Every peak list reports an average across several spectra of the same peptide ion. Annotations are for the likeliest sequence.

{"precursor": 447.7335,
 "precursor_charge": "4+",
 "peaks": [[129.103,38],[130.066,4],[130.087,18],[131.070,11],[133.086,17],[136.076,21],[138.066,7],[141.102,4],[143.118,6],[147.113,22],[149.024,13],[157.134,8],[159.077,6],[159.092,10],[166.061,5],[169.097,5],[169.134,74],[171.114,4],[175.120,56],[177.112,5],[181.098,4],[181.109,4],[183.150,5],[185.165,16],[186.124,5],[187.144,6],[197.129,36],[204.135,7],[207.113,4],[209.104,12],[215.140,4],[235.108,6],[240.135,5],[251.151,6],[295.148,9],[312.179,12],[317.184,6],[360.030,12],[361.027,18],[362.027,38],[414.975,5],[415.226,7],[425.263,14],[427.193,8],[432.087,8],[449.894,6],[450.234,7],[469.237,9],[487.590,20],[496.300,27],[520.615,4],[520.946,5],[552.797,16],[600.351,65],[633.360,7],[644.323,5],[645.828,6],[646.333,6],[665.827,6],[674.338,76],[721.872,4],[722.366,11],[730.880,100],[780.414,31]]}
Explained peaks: 143.12 is internal LG-CO, 159.09 is imm(W), 169.13 is internal PV-CO, 171.11 is internal LG, 175.12 is y1+, 181.11 is internal HA-CO, 197.13 is internal PV, 209.10 is internal HA, 251.15 is internal IH, 312.18 is y2+, 317.18 is y5++, 414.98 is y14++++, 415.23 is y14++++ isotope, 425.26 is y3+, 449.89 is y11+++, 450.23 is y11+++ isotope, 487.59 is y12+++, 496.30 is y4+, 520.62 is y13+++, 520.95 is y13+++ isotope, 552.80 is y8++, 633.36 is y5+, 645.83 is y10++, 646.33 is y10++ isotope, 665.83 is y11-NH3++, 674.34 is y11++, 721.87 is y12-H2O++, 722.37 is y12-NH3++, 730.88 is y12++, 780.41 is y13++
Putative peptide: MPVLGADREWHAIHR
Conf.: 99%
Calculated mass: 1786.9049 Da | Explained intensity: 58% | Cleavages seen: 11 of 14 | Organism: Escherichia coli | Order not shown by the fragments: A6-D7, R8-W10

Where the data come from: Taxonomy: Escherichia coli. Fragmented by HCD.